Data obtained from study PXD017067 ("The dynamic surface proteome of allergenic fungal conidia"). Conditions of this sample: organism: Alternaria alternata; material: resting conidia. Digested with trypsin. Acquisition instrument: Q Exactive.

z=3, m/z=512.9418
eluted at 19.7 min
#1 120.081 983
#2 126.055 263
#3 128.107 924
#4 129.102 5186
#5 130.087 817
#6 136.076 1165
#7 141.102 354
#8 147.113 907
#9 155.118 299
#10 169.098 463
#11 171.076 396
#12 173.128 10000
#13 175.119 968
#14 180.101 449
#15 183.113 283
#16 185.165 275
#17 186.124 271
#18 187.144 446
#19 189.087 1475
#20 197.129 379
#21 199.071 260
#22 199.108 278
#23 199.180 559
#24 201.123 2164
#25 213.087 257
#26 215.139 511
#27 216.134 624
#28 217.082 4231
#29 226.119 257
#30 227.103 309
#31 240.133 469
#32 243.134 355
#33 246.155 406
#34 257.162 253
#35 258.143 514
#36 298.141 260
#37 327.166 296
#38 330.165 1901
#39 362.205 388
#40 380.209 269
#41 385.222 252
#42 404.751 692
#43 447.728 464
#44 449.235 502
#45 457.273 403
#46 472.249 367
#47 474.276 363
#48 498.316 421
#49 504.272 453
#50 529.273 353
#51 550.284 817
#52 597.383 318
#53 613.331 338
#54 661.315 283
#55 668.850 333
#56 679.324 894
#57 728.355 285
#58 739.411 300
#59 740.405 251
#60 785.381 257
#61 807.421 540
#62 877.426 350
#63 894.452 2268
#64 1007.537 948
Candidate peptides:
1) TVSEIISKETSSQK [98%]
Chemical formula: C64H113N17O26 | Explained intensity: 71% | Bonds covered: 9 of 13 | Residues whose order the peaks leave open: T1-V2, S3-I5, S12-Q13
Interpreted peaks: 129.10 = y1-18 | 130.09 = y1-17 | 147.11 = y1 | 171.08 = int. TS-18 | 173.13 = a2 | 183.11 = b2-18 | 189.09 = int. TS | 199.07 = int. SE-18 | 201.12 = b2 | 215.14 = int. EI-28 | 216.13 = int. SK | 217.08 = int. SE | 243.13 = int. EI | 257.16 = y2-18 | 258.14 = y2-17 | 330.17 = int. SEI | 362.21 = y3 | 447.73 = y8^2+ | 449.24 = y4 | 504.27 = y9^2+ | 550.28 = y5 | 661.32 = y6-18 | 668.85 = y12^2+ | 679.32 = y6 | 807.42 = y7 | 877.43 = y8-17 | 894.45 = y8 | 1007.54 = y9